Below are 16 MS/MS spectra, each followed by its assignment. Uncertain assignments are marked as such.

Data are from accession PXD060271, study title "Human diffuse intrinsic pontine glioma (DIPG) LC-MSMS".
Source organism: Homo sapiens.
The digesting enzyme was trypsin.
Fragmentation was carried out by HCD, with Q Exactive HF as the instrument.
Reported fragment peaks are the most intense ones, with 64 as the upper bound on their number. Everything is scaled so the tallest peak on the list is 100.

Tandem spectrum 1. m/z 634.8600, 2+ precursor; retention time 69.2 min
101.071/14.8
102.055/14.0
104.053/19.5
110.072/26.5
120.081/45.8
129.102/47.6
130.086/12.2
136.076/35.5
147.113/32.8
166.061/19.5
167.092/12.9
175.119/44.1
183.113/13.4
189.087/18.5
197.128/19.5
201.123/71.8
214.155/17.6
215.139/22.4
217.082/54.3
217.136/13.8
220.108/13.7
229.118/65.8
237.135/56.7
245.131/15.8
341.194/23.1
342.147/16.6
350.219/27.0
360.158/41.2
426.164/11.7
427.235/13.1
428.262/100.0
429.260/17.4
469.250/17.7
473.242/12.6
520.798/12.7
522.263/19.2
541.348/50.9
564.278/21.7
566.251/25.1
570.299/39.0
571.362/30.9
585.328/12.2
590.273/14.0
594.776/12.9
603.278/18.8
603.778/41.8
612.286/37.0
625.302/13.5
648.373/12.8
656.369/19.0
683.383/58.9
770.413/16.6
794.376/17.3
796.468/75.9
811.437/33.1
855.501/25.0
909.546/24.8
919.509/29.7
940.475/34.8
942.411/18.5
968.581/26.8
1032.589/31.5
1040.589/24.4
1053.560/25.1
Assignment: EVMILITGAH(+57.02)K, probability 90%
Peaks accounted for:
a1: 102.06
imm(M): 104.05
imm(H): 110.07
y1-H2O: 129.10
y1-NH3: 130.09
y1: 147.11
a2: 201.12
b2: 229.12
y2: 341.19
b3-H2O: 342.15
b3: 360.16
y4: 469.25
b4: 473.24
y9++: 520.80
y5: 570.30
y6: 683.38
y7: 796.47
y8: 909.55
y9: 1040.59

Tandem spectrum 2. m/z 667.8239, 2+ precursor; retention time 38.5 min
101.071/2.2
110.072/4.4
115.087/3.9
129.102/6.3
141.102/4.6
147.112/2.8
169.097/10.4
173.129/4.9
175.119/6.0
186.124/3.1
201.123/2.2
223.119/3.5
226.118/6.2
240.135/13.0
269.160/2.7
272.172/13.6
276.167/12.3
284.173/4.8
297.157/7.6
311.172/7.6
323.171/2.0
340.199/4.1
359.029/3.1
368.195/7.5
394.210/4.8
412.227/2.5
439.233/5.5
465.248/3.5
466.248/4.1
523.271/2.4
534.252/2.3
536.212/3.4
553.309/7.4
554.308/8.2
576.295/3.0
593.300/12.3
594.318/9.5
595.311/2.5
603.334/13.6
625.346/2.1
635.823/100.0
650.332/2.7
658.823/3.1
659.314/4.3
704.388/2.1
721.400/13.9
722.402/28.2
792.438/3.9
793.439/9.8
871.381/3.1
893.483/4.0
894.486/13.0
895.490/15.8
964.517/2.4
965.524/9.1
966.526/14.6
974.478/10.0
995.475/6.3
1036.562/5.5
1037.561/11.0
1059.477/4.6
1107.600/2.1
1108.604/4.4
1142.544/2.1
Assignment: (+57.02)-M(+15.99)RPLTEEETR, probability 35%
Peaks accounted for:
y1: 175.12
y2: 276.17
y4: 534.25
precursor-CH4SO++: 635.82
precursor-H2O++: 658.82
precursor-NH3++: 659.31
y8: 974.48
b8-CH4SO: 995.48
b8: 1059.48

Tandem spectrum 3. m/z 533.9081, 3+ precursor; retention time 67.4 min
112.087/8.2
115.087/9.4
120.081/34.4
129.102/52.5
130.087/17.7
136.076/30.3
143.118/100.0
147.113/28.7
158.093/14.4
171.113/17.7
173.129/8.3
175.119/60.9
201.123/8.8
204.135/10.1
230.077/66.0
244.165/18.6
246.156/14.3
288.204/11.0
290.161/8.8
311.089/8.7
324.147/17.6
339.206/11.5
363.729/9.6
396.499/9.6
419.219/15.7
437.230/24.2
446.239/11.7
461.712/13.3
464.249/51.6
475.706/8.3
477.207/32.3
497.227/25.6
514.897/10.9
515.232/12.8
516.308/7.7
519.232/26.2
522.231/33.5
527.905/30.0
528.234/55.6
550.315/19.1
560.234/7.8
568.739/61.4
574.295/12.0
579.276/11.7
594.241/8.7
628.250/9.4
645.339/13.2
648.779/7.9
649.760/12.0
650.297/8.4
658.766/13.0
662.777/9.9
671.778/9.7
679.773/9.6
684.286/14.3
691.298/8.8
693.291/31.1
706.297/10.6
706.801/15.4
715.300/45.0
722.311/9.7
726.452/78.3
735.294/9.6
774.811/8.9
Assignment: GILEQGWQADSTTR plus a potassium ion in place of a proton (+37.956 Da), site not determined, probability 25%
Peaks accounted for:
imm(R-NH3): 112.09
a2: 143.12
y1-NH3: 158.09
b2: 171.11
y1: 175.12
y4-H2O: 446.24
y4: 464.25
y12+++: 477.21
precursor-H2O+++: 527.91
precursor-NH3+++: 528.23
y10++: 594.24
y11-H2O++: 649.76
y11++: 658.77
y12-H2O++: 706.30
y12-NH3++: 706.80
y12++: 715.30

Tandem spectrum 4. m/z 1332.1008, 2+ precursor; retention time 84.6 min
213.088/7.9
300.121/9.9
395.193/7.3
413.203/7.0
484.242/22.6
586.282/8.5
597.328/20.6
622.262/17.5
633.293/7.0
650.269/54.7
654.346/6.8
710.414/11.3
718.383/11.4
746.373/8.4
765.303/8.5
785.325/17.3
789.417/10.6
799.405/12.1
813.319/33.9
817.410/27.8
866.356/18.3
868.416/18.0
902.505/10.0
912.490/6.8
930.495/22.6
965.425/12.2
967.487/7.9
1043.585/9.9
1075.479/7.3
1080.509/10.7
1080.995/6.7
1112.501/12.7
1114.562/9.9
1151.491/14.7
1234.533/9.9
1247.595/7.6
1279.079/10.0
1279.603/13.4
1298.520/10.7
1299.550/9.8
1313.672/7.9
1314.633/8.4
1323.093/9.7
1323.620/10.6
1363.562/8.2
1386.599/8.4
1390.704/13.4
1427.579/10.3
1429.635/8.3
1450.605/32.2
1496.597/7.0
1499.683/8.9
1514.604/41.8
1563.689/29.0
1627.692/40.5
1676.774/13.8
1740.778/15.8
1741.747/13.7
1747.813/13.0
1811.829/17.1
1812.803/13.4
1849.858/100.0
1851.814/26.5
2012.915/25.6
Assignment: DFSYHYPSC(+57.02)DLYFVGASSEVYR via the M+1 peak, probability 90%
Peaks accounted for:
a5: 622.26
b5: 650.27
a6: 785.33
b6: 813.32
y8: 868.42
y9: 967.49
y18++: 1075.48
y10: 1114.56
precursor-NH3++: 1323.09
y12: 1390.70
y16: 1849.86
y17: 2012.92

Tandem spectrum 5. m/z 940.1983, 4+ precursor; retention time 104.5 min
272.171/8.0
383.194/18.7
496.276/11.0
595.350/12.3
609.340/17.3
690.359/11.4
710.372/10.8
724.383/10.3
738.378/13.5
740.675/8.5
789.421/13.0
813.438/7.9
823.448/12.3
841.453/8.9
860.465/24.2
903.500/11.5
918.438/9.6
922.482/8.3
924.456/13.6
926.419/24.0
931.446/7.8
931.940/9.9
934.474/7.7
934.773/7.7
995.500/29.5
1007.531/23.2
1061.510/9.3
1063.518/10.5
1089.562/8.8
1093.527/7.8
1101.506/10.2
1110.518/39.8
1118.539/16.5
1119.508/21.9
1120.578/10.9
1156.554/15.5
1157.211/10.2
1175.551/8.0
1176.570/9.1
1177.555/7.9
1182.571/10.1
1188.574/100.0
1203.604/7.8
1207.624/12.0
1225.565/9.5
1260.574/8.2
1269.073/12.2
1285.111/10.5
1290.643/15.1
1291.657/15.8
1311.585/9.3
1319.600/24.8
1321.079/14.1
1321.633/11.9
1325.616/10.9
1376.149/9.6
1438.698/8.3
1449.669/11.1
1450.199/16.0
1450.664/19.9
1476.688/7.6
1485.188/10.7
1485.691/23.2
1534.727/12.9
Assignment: GHPLGDIVAFLTSTEPQYGQGILSQDAWESLFSR + a calcium ion in place of two protons (+37.947 Da) (site open), probability 40%
Peaks accounted for:
int PLGD: 383.19
int PLGDI: 496.28
int PLGDIV: 595.35
y5: 609.34
b7: 690.36
y6: 738.38
b8: 789.42
b9: 860.47
y7: 924.46
y8: 995.50
b10: 1007.53
y9: 1110.52
y21++: 1225.57
y22-NH3++: 1260.57
y22++: 1269.07
y23++: 1319.60
y11: 1325.62
y24++: 1376.15
y12: 1438.70
y25++: 1449.67
y26-NH3++: 1476.69
y26++: 1485.19
y26++ isotope: 1485.69
y27++: 1534.73

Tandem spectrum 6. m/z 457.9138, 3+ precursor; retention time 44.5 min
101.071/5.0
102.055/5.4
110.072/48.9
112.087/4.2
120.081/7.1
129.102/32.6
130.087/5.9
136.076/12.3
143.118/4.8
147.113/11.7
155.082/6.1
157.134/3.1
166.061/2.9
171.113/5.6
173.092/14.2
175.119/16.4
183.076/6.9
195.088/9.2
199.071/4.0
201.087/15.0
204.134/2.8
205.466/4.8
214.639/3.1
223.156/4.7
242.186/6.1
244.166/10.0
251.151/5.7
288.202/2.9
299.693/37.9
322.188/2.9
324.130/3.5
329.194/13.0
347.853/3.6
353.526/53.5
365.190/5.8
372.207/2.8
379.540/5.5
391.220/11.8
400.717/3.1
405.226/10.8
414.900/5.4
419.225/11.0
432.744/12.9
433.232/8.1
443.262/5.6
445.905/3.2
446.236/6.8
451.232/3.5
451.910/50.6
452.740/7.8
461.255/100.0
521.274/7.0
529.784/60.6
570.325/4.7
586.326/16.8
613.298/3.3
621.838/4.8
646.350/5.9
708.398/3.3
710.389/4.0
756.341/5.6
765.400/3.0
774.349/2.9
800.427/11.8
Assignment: EALHGHELRPGR, probability 99%
Peaks accounted for:
a1: 102.06
imm(H): 110.07
imm(R-NH3): 112.09
int PG: 155.08
a2: 173.09
y1: 175.12
b2-H2O: 183.08
int HG: 195.09
b2: 201.09
int LH-CO: 223.16
int LH: 251.15
y5++: 299.69
int ALH: 322.19
int GHE: 324.13
y3: 329.19
y9+++: 353.53
y10+++: 391.22
y11+++: 414.90
y7++: 432.74
b4: 451.23
precursor-H2O+++: 451.91
y8-NH3++: 452.74
y8++: 461.26
y9-NH3++: 521.27
y9++: 529.78
y10++: 586.33
y6-NH3: 710.39
b7-H2O: 756.34
b7: 774.35

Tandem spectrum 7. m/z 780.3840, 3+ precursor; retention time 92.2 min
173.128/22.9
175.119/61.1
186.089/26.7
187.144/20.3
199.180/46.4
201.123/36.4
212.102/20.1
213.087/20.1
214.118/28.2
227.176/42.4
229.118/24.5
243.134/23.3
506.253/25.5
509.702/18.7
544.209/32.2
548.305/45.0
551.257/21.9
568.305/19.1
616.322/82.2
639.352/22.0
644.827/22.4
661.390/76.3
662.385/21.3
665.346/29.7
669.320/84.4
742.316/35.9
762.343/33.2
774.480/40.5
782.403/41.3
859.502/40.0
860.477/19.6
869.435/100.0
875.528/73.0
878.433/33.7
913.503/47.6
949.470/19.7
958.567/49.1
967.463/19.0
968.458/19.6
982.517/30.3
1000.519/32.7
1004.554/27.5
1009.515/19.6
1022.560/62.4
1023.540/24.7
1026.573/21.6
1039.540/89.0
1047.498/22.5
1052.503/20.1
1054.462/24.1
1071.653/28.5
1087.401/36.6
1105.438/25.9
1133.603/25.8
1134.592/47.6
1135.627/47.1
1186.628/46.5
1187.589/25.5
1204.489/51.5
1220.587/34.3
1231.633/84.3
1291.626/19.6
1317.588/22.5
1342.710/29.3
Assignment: DHLQTMM(+31.99)ESVIM(+15.99)TILSNSIK, probability 20%; alternatively DHLQTM(+31.99)MESVIM(+15.99)TILSNSIK, probability 20%
Same sequence; the site is what is uncertain.
Peaks accounted for, assuming the first:
b8++: 509.70
b9-H2O++: 544.21
y5: 548.31
y6: 661.39
y7: 774.48
y8: 875.53
y9-CH4SO: 958.57
y9-H2O: 1004.55
y9: 1022.56
b9-H2O: 1087.40
b9: 1105.44
y10: 1135.63
b10: 1204.49
b11: 1317.59

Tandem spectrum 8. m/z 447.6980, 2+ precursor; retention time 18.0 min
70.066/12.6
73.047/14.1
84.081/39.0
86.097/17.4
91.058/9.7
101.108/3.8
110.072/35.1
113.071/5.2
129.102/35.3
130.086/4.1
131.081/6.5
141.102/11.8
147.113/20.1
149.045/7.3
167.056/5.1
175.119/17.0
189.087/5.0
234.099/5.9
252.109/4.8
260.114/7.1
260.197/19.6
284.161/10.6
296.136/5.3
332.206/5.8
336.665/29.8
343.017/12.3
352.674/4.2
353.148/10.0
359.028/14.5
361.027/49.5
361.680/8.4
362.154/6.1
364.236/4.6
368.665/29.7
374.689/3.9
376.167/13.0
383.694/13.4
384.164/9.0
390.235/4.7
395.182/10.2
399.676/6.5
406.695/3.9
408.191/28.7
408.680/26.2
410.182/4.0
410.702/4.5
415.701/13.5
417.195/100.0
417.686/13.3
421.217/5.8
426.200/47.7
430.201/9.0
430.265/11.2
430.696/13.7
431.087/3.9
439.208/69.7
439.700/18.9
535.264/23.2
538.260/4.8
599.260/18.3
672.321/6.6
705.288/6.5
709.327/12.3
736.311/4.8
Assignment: GTHNM(+15.99)YR, probability 50%
Peaks accounted for:
imm(H): 110.07
a2: 131.08
y1: 175.12
b3: 296.14
y5-CH4SO++: 336.67
y5++: 368.67
b4: 410.18
precursor-CH4SO++: 415.70
y3-CH4SO: 421.22
y4-CH4SO: 535.26
y4: 599.26
y5-CH4SO: 672.32
y5: 736.31

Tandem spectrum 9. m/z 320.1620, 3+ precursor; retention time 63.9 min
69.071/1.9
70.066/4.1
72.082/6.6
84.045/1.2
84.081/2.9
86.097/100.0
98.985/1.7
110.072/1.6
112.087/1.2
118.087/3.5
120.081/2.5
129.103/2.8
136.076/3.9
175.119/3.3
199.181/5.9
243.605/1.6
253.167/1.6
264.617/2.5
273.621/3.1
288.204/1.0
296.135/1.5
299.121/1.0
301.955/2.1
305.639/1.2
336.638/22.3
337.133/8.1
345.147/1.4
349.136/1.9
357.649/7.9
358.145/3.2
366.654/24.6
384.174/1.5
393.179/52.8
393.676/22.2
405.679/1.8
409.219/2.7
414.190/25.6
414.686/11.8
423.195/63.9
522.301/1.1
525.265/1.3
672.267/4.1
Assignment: LIGEYGLR with a calcium ion in place of two protons (+37.947 Da) (unlocalised), probability 70%
Peaks accounted for:
imm(L/I): 86.10
imm(R-NH3): 112.09
imm(Y): 136.08
y1: 175.12
a2: 199.18
y2: 288.20
y6-H2O++: 357.65
y6-NH3++: 358.15
y6++: 366.65
y7-H2O++: 414.19
y7-NH3++: 414.69
y7++: 423.20

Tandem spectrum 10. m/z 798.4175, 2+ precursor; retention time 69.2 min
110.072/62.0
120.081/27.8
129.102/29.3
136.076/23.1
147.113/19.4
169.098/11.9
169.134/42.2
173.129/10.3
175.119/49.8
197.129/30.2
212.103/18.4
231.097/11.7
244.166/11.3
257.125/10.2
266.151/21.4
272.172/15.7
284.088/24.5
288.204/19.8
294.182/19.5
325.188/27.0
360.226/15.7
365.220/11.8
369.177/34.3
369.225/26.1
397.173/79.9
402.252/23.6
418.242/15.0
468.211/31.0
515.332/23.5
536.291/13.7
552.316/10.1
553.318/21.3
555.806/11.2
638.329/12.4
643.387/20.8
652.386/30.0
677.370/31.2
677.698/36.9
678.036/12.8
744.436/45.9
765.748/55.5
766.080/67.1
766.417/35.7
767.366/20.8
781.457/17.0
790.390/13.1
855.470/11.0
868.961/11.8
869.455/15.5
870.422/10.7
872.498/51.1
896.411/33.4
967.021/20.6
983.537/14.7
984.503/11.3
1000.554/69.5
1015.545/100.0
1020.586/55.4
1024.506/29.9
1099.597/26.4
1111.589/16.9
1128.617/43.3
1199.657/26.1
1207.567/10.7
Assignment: (-18.01)-EDGLAQQQTQLNLR, probability 75%
Peaks accounted for:
y1: 175.12
b3: 284.09
y2: 288.20
a4: 369.18
b4: 397.17
y3: 402.25
b5: 468.21
y4: 515.33
y9-H2O++: 555.81
y5: 643.39
y6: 744.44
y7-NH3: 855.47
y7: 872.50
y8-NH3: 983.54
y8: 1000.55
y9-NH3: 1111.59
y9: 1128.62
y10: 1199.66

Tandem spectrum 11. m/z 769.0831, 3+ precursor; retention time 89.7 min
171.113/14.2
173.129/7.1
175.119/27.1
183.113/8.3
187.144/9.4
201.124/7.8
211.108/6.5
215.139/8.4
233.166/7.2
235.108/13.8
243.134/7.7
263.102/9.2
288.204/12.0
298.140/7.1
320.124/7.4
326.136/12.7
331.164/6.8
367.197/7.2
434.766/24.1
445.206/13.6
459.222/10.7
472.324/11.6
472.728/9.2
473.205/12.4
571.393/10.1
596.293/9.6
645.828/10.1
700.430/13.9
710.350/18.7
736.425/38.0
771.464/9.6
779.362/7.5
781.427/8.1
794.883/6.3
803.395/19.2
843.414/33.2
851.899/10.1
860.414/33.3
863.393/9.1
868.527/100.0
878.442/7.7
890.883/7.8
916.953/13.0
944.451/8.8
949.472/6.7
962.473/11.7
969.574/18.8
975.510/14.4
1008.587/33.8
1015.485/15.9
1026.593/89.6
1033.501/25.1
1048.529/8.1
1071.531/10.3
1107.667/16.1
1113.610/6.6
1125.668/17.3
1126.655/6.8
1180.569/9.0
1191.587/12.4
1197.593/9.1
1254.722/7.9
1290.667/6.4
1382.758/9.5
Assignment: AVIGM(+31.99)TAGATGAFVGTPAEVALIR, probability 80%
Peaks accounted for:
b2: 171.11
y1: 175.12
y2: 288.20
int PAE: 298.14
y8++: 434.77
y4: 472.32
y5: 571.39
y6: 700.43
y8: 868.53
b11-H2O: 944.45
y9: 969.57
y10-H2O: 1008.59
b12-H2O: 1015.49
y10: 1026.59
b12: 1033.50
y11: 1125.67
b13: 1180.57
y12-H2O: 1254.72

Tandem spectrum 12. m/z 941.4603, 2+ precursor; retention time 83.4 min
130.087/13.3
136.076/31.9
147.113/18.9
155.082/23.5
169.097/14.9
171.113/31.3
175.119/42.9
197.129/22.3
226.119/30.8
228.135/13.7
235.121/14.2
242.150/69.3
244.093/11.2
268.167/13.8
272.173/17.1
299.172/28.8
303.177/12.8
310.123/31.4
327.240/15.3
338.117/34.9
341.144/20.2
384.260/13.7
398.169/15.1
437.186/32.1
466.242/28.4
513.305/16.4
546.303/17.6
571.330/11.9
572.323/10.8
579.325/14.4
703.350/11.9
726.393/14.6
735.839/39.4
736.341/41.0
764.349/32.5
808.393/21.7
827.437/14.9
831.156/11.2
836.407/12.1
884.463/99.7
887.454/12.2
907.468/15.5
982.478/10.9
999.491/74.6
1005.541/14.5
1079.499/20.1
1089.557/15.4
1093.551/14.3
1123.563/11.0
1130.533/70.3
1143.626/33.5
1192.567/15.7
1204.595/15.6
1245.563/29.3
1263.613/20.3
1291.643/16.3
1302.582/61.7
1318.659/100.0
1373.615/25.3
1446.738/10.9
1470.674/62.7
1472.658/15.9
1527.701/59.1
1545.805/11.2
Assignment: LGALGPAGDMN(+0.98)GTFLYQR, probability 99%
Peaks accounted for:
imm(Y): 136.08
int GP: 155.08
int PA: 169.10
b2: 171.11
y1: 175.12
int GPA: 226.12
b3: 242.15
int AGD: 244.09
int LGP: 268.17
int GALG: 299.17
y2: 303.18
int PAGD: 341.14
y3: 466.24
y4: 579.33
y5: 726.39
y13++: 735.84
y13++ isotope: 736.34
y14++: 764.35
y6: 827.44
y7: 884.46
y8: 999.49
y9: 1130.53
y10: 1245.56
y11: 1302.58
y12: 1373.62
y13: 1470.67
y14: 1527.70

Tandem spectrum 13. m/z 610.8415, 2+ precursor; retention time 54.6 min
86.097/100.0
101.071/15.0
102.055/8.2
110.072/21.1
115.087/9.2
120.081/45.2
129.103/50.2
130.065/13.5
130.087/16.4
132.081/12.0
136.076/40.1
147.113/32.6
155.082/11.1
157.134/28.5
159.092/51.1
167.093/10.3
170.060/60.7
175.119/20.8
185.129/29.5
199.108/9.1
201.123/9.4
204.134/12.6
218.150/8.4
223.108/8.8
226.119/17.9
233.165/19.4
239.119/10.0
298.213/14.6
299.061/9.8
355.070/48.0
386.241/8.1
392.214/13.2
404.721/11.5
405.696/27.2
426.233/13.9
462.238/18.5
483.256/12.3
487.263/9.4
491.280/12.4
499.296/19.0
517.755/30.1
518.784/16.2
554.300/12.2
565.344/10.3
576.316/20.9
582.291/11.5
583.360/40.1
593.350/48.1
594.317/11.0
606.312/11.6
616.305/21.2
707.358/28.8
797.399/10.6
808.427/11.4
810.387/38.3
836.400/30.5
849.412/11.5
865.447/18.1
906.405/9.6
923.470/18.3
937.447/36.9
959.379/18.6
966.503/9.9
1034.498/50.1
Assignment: LALLH(+57.02)EGTGPR, probability 75%
Peaks accounted for:
imm(L/I): 86.10
imm(E): 102.06
imm(H): 110.07
a2: 157.13
y1: 175.12
b2: 185.13
b3: 298.21
y7++: 405.70
y8++: 462.24
y5: 487.26
y9++: 518.78
y10++: 554.30
y6: 616.31
y7: 810.39
y8: 923.47

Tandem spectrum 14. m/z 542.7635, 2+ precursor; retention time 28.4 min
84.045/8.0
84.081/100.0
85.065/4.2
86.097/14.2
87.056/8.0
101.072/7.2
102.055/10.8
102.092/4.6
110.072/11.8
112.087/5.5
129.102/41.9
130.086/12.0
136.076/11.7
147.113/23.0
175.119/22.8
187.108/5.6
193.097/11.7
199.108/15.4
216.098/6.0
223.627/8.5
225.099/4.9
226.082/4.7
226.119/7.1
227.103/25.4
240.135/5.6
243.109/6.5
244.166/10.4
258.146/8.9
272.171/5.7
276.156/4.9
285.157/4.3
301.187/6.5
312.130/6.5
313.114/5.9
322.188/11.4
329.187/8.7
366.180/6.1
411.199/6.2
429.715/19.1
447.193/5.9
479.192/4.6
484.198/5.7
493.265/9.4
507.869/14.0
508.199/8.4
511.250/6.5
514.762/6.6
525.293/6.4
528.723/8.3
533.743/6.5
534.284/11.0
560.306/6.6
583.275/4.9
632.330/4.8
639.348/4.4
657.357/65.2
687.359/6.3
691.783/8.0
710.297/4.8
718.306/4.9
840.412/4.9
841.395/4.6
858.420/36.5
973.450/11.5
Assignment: unassigned

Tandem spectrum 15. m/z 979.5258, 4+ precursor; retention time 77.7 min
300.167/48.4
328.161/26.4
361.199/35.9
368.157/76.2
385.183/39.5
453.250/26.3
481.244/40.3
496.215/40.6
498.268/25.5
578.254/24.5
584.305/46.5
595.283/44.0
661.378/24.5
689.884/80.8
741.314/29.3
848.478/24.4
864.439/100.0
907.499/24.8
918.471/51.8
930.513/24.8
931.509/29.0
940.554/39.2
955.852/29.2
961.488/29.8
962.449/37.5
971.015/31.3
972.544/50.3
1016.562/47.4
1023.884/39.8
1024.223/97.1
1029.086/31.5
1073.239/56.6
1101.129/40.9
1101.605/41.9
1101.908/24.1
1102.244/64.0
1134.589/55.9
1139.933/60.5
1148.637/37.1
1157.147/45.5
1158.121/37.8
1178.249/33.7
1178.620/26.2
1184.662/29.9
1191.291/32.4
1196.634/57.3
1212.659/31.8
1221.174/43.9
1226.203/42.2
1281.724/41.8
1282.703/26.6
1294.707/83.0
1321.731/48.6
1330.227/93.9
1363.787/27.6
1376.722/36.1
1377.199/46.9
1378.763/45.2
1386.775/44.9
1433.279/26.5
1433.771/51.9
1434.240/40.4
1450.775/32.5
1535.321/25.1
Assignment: GGNVGINSFGFGGSNVHIILRPNTQPPPAPAPH(+57.02)ATLPR, probability 35%
Peaks accounted for:
a4: 300.17
b4: 328.16
b5-NH3: 368.16
b5: 385.18
b6-NH3: 481.24
b6: 498.27
b7-NH3: 595.28
y13++: 689.88
y7: 848.48
y27+++: 955.85
b20++: 971.02
y9: 1016.56
y29+++: 1023.88
y29+++ isotope: 1024.22
y20++: 1101.13
y31+++: 1101.91
y31+++ isotope: 1102.24
y32+++: 1139.93
y21-H2O++: 1148.64
y11: 1184.66
y34+++: 1196.63
y22++: 1226.20
y12: 1281.72
y13: 1378.76
y27++: 1433.28
y27++ isotope: 1433.77
y29++: 1535.32

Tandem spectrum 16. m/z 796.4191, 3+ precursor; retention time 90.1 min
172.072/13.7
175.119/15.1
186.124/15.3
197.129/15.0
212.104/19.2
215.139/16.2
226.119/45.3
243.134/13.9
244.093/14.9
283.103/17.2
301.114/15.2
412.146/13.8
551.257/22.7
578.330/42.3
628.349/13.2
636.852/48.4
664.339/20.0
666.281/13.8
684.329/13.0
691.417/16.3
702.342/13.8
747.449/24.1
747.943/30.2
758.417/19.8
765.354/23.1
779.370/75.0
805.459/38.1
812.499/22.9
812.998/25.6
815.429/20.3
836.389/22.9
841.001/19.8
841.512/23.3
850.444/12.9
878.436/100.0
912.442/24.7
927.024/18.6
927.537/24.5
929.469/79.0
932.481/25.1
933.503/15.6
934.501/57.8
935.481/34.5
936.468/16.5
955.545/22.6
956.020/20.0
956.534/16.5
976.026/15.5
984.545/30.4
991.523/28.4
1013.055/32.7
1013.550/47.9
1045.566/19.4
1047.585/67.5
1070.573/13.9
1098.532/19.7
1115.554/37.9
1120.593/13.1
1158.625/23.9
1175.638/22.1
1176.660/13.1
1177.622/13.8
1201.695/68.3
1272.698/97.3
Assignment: K(+57.02)VNESSLNWPQLENIGNFIK, probability 50%; alternatively (+57.02)-KVNESSLNWPQLENIGNFIK, probability 20%
Same sequence; the site is what is uncertain.
Peaks accounted for, assuming the first:
y5: 578.33
y11++: 636.85
b6-H2O: 684.33
y6: 691.42
b6: 702.34
y7: 805.46
b7: 815.43
b8-NH3: 912.44
b8: 929.47
y8: 934.50
y9: 1047.59
b9-NH3: 1098.53
b9: 1115.55
y10-NH3: 1158.63
y10: 1175.64
y11: 1272.70